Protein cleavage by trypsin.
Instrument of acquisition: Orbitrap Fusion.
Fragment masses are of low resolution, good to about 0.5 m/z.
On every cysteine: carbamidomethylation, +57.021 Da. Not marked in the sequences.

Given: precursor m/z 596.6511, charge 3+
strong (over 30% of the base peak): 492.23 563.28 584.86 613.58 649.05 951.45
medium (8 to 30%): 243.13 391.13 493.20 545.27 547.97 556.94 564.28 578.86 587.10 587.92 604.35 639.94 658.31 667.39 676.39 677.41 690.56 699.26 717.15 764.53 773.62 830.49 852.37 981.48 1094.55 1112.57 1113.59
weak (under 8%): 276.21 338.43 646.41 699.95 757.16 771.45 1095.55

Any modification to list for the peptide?
No modifications to list.

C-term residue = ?
Arginine [R].

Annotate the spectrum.
| m/z | ion |
|---|---|
| 276.21 | y2 |
| 391.13 | y3 |
| 492.23 | y4 |
| 563.28 | y5 |
| 676.39 | y6 |
| 667.39 | y12^2 |
| 717.15 | y13^2 |
| 773.62 | y14^2 |
| 243.13 | b2 |
| 1112.57 | b10 |
| 556.94 | b10^2 |
| 613.58 | b11^2 |
| 649.05 | b12^2 |
| 699.26 | b13^2 |
| 757.16 | b14^2 |
| 545.27 | y5-H2O |
| 771.45 | y7-H2O |
| 764.53 | y14-H2O^2 |
| 981.48 | b9-H2O |
| 1094.55 | b10-H2O |
| 604.35 | b11-H2O^2 |
| 639.94 | b12-H2O^2 |
| 690.56 | b13-H2O^2 |
| 547.97 | b10-H2O^2 or y15-H2O^3 |
| 658.31 | y6-H2O or y12-H2O^2 |
| 493.20 | y4+i |
| 564.28 | y5+i |
| 677.41 | y6+i |
| 1113.59 | b10+i |

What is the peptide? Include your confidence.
{"ELLVGKDDELLATDTR": "confident"}